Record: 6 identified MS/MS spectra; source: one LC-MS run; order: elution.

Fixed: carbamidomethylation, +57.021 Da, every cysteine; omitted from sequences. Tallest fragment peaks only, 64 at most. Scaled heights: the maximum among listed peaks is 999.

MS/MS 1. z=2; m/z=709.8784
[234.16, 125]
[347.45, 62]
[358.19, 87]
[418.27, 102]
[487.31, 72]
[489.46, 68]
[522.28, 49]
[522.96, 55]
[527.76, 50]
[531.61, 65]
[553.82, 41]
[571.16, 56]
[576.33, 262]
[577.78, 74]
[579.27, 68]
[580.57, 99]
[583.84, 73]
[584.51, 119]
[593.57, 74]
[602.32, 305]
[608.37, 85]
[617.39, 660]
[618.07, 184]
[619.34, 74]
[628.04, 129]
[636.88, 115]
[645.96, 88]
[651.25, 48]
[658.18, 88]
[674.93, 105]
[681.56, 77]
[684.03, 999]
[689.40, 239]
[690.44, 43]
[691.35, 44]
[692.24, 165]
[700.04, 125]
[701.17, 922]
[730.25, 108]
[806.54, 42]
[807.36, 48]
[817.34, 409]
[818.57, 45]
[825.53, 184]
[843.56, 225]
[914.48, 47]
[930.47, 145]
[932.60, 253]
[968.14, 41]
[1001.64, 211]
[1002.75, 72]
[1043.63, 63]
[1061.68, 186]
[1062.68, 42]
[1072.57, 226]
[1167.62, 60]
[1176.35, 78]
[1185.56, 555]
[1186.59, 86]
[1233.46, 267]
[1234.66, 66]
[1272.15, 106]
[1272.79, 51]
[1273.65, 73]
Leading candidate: GKGDEDKLSAALSK
ID confidence: confident, 99%
Monoisotopic mass: 1417.7413 Da; Intensity explained: 67%; Bond coverage: 12 of 13
Assigned peaks: y2 234.16, y3 347.45, b4 358.19, y4 418.27, b5 487.31, y5 489.46, y10++ 531.61, y6 576.33, b6 602.32, y12-H2O++ 608.37, y12++ 617.39, b13++ 636.88, y13++ 681.56, y7 689.40, y7 13C 690.44, precursor-H2O++ 701.17, b7 730.25, y8 817.34, b8-H2O 825.53, b8 843.56, y9-H2O 914.48, b9 930.47, y9 932.60, b10 1001.64, b10 13C 1002.75, y10-H2O 1043.63, y10 1061.68, y10 13C 1062.68, b11 1072.57, b12-H2O 1167.62, b12 1185.56, b12 13C 1186.59, y12 1233.46, y12 13C 1234.66, b13 1272.79

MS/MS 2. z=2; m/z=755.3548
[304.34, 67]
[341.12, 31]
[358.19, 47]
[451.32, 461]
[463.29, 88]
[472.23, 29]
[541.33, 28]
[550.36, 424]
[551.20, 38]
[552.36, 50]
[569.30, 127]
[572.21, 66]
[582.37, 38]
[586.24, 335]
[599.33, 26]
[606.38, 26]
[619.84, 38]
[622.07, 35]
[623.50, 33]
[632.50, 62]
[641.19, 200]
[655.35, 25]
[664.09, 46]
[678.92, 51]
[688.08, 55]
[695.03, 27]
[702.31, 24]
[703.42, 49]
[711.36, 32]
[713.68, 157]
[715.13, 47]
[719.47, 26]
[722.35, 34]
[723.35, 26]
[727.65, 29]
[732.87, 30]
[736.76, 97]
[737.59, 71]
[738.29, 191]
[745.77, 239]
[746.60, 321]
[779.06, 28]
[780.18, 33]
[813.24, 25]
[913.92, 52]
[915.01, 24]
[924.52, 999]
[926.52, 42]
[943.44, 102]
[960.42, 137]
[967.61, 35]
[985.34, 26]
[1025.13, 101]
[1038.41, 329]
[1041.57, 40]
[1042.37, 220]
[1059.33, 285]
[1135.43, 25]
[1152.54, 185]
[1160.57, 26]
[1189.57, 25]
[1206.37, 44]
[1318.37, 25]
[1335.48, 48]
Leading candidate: DIENNPNYVFER
ID confidence: confident, 99%
Monoisotopic mass: 1508.6896 Da; Intensity explained: 67%; Bond coverage: 8 of 11
Assigned peaks: y2 304.34, b3 358.19, y3 451.32, b4 472.23, y4 550.36, y4 13C 551.20, b5-NH3 569.30, b5 586.24, y10++ 641.19, a6 655.35, precursor-H2O++ 746.60, y7 924.52, b8-NH3 943.44, b8 960.42, y8 1038.41, b9-H2O 1041.57, b9-NH3 1042.37, b9 1059.33, y9 1152.54, b10-NH3 1189.57, b11 1335.48

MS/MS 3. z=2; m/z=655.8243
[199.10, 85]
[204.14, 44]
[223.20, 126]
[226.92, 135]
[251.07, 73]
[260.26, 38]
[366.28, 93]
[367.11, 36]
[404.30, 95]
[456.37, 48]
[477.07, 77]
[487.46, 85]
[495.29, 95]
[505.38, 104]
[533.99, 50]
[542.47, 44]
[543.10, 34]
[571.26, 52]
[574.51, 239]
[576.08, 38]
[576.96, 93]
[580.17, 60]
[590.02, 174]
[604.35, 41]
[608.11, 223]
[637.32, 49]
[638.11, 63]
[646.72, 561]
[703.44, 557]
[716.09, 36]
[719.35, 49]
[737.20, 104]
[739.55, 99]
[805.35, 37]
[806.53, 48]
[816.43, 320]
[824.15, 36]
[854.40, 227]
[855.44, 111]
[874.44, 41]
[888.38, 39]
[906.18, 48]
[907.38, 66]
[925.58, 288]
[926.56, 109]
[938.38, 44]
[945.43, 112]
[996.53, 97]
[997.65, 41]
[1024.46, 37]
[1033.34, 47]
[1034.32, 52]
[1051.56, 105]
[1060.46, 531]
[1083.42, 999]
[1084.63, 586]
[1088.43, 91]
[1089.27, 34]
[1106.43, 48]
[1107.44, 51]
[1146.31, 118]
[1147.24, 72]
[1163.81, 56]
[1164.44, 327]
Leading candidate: SYDEIESNIIK
ID confidence: confident, 99%
Monoisotopic mass: 1309.6402 Da; Intensity explained: 46%; Bond coverage: 9 of 10
Assigned peaks: a2 223.20, b2 251.07, y2 260.26, b3 366.28, b4-H2O 477.07, y4 487.46, b4 495.29, y5 574.51, a5 580.17, b5 608.11, precursor-H2O++ 646.72, y6 703.44, b6-H2O 719.35, b6 737.20, y7 816.43, b7 824.15, b8 938.38, y8 945.43, b9-H2O 1033.34, b9-NH3 1034.32, b9 1051.56, y9 1060.46, b10 1164.44

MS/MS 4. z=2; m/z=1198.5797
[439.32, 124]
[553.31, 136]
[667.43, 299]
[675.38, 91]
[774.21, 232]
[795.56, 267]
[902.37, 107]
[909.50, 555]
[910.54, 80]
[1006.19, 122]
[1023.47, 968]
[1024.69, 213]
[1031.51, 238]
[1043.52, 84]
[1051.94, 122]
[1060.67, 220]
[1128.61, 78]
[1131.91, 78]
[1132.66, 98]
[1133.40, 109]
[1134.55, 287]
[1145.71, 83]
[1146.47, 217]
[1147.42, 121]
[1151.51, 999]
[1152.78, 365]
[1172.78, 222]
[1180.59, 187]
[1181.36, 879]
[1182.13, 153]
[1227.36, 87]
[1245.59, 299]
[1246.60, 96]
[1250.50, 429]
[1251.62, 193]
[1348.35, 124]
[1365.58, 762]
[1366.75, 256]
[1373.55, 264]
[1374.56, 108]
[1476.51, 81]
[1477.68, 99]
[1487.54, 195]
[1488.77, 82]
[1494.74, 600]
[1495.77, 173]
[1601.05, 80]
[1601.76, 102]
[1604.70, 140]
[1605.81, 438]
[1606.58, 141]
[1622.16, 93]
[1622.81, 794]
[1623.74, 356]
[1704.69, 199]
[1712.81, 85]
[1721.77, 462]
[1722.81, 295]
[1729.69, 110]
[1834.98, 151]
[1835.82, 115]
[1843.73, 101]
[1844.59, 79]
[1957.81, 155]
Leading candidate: LYGLDIVQEDVQNNQNNYTR
ID confidence: confident, 99%
Monoisotopic mass: 2395.1404 Da; Intensity explained: 76%; Bond coverage: 14 of 19
Assigned peaks: y3 439.32, y4 553.31, y5 667.43, b6 675.38, b7 774.21, y6 795.56, b8 902.37, y7 909.50, y7 13C 910.54, y8 1023.47, b9 1031.51, y18++ 1060.67, b10-H2O 1128.61, y9-H2O or y19-H2O++ 1133.40, y9-NH3 1134.55, b10 1146.47, b10 13C 1147.42, y9 1151.51, b11 1245.59, b11 13C 1246.60, y10 1250.50, y10 13C 1251.62, y11 1365.58, y11 13C 1366.75, b12 1373.55, b12 13C 1374.56, y12-NH3 1477.68, b13 1487.54, y12 1494.74, y12 13C 1495.77, b14 1601.76, y13-H2O 1604.70, y13 1622.81, y13 13C 1623.74, y14-NH3 1704.69, b15-NH3 1712.81, y14 1721.77, y14 13C 1722.81, b15 1729.69, y15 1834.98, y15 13C 1835.82, b16 1843.73, b16 13C 1844.59, b17 1957.81

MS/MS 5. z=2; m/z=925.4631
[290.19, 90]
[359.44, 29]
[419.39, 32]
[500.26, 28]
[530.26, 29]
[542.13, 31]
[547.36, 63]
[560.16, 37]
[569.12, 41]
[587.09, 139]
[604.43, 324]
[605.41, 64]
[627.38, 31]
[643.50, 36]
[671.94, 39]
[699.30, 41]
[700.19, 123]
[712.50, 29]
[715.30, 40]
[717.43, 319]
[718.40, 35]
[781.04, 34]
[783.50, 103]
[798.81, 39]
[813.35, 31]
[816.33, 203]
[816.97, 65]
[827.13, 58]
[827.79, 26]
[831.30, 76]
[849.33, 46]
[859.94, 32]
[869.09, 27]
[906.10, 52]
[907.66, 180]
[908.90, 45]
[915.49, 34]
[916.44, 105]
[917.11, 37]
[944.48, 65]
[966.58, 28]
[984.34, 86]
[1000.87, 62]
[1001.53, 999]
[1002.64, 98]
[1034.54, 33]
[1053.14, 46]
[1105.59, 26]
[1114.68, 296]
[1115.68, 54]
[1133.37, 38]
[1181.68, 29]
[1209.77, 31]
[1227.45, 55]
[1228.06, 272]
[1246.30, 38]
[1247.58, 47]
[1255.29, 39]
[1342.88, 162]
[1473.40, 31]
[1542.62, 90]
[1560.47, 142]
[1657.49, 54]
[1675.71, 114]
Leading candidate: MSASMDLIGQVLGKEDR
ID confidence: confident, 99%
Monoisotopic mass: 1848.9074 Da; Intensity explained: 59%; Bond coverage: 11 of 16
Assigned peaks: y2 or b3 290.19, y3 419.39, y4-NH3 530.26, y4 547.36, y5 604.43, y5 13C 605.41, y12++ 671.94, y6-H2O 699.30, y6 717.43, y7 or y15++ 816.33, b8-H2O 831.30, b8 849.33, y16++ 859.94, precursor-H2O++ 916.44, y8 944.48, y9 1001.53, y9 13C 1002.64, b10 1034.54, a11 1105.59, y10 1114.68, y11-H2O 1209.77, y12 1342.88, b15-H2O or y14-H2O 1542.62, b16 1675.71

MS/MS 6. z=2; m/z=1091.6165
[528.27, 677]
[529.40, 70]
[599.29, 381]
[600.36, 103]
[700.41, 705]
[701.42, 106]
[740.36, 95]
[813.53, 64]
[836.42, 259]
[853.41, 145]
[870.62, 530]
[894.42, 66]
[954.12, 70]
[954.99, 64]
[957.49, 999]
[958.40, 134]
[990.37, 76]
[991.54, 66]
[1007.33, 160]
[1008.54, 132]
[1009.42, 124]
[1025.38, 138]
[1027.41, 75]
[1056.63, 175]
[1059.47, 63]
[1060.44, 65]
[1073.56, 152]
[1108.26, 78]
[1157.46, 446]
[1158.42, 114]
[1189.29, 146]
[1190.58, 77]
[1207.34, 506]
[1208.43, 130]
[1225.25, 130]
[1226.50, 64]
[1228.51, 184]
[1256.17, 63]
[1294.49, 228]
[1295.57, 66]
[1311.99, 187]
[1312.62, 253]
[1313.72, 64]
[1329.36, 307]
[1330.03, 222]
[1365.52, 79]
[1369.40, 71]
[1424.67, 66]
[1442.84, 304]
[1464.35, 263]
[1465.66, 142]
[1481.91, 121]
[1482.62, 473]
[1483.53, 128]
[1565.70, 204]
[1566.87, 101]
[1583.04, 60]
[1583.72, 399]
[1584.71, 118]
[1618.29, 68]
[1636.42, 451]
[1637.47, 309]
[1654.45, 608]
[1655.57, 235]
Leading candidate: AVVNENIITATVSGITAPNGIK
ID confidence: confident, 99%
Monoisotopic mass: 2181.2005 Da; Intensity explained: 60%; Bond coverage: 11 of 21
Assigned peaks: y5 528.27, y5 13C 529.40, y6 599.29, y6 13C 600.36, y7 700.41, y7 13C 701.42, b7 740.36, y8 813.53, b8-NH3 836.42, b8 853.41, y9 870.62, y10 957.49, y10 13C 958.40, b10-H2O 1007.33, b10 1025.38, y11 1056.63, y12 1157.46, y12 13C 1158.42, y13 1228.51, b13 1312.62, b13 13C 1313.72, y14 1329.36, y15-H2O 1424.67, y15 1442.84, b15-NH3 1465.66, b15 1482.62, b15 13C 1483.53, b16-H2O 1565.70, b16 1583.72, b16 13C 1584.71

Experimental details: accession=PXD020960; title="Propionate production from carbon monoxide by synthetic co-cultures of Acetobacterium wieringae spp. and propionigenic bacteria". Organisms in this study: Acetobacterium wieringae and Anaerotignum neopropionicum DSM 3847. The study asks how a synthetic co-culture of the carboxydotrophic acetogen Acetobacterium wieringae strain JM and the propionigenic Anaerotignum neopropionicum converts carbon monoxide into propionate. Co-cultures grown on CO with acetate were sampled for proteomics at the acetogenic phase (day 4) and at later propionigenic phases (days 11 and 15); gel lanes were cut into slices and measured separately. Sample conditions: strain: Acetobacterium wieringae strain JM + Anaerotignum neopropionicum DSM 3847; material: cell pellet; treatment: carbon monoxide with 20 mM acetate; medium: basal medium with 1 mM formate, 0.1 g/L yeast extract, 20 mM acetate, CO/N2/CO2 (50:30:20) headspace; time: day 15; extract: SDS lysate, in-gel trypsin digest; fraction: gel slice 2. Protease used: trypsin. Acquisition details: instrument LTQ Orbitrap, fragmentation CID. MS2 resolution: low (0.5 m/z tolerance).